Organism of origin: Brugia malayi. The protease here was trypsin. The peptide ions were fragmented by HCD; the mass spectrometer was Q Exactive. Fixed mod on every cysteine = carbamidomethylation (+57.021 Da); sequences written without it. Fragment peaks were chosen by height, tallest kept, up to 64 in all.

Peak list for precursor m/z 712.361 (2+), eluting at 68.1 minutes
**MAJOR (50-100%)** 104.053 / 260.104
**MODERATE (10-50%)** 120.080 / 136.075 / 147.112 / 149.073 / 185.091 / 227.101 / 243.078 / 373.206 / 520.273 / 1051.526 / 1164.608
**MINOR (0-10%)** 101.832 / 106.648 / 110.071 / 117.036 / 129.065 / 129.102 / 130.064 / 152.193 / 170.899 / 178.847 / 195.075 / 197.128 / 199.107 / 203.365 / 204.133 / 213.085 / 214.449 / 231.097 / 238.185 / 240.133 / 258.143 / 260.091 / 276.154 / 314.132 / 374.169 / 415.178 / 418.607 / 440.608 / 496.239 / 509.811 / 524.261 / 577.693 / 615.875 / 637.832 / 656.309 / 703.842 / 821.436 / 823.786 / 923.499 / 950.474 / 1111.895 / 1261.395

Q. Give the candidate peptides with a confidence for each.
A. MQITETTVFPEK 0.99

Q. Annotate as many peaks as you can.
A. 147.11 -> y1 | 276.15 -> y2 | 373.21 -> y3 | 520.27 -> y4 | 821.44 -> y7 | 950.47 -> y8 | 1164.61 -> y10 | 260.10 -> b2 | 129.10 -> y1-H2O | 258.14 -> y2-H2O | 637.83 -> y11-H2O++ | 243.08 -> b2-NH3 | 703.84 -> precursor-NH3++ | 199.11 -> int. PE-CO | 213.09 -> int. TE-H2O | 227.10 -> int. PE | 231.10 -> int. TE | 374.17 -> int. FPE | 104.05 -> immonium M | 120.08 -> immonium F